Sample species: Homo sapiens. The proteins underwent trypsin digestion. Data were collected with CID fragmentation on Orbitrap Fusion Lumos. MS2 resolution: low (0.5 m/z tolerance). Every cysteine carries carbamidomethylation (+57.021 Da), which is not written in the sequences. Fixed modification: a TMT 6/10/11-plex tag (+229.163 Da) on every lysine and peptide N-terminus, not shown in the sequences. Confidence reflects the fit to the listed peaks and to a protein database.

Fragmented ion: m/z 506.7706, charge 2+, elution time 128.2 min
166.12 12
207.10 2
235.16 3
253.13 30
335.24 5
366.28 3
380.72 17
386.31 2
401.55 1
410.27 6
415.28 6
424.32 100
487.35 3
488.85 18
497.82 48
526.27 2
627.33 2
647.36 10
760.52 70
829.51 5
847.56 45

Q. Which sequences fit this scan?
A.
#1 GVTCLSF 99%

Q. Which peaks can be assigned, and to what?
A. y1 = 166.12, y2 = 253.13, y3 = 366.28, y4 = 526.27, y5 = 627.33, b2 = 386.31, b3 = 487.35, b4 = 647.36, b5 = 760.52, b6 = 847.56, y2-H2O = 235.16, b6-H2O = 829.51, prec-H2O^2 = 497.82

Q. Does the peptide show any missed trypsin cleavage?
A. The peptide contains none.